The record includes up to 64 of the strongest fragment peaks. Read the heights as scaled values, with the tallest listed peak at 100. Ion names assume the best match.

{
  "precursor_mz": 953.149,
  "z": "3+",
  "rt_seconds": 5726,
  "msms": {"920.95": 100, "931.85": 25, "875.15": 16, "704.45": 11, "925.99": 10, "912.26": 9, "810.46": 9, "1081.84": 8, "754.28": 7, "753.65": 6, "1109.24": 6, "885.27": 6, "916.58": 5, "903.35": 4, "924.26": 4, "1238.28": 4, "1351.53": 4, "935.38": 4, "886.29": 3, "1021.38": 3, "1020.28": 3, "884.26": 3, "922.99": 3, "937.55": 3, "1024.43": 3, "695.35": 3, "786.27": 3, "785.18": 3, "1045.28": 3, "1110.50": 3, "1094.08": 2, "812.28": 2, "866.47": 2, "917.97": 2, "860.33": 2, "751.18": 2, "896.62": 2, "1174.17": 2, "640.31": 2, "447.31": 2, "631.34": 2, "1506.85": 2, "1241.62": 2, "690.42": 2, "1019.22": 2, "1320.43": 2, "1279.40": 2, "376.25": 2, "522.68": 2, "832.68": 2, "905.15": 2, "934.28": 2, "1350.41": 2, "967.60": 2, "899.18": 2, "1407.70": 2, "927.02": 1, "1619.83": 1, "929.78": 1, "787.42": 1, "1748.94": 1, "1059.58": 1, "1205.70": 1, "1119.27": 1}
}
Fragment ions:
mz,ion
695.35,y4
704.45,b9^2
753.65,b10^2
810.46,b11^2 or y5
875.15,b12^2
903.35,b13^2
924.26,y6
1024.43,b15^2
1081.84,b16^2
1109.24,y8
1238.28,y9
1351.53,y10
Proposed sequence: [+229.1629]-ERETEELYQVIEGQNDTM[+15.9949]AK[+229.1629] (firm, 99%)
Chemical formula: C115[13C]8H199N29[15N]2O44S
Calculated monoisotopic mass: 2856.4217 Da
Backbone bonds with an ion: 8 of 19
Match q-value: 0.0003
From protein: Myomegalin (PDE4DIP, Q5VU43)
Protein positions: 294-313
Organism: Homo sapiens
Order not fixed by the main ion series: E1-Q9, T17-K20

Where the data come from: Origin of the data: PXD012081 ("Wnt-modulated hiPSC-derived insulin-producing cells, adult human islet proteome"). Source species: Homo sapiens. Proteolysis was carried out with trypsin. Data were collected with CID fragmentation on Orbitrap Fusion. Fragments were measured at unit resolution, so match them within 0.5 m/z.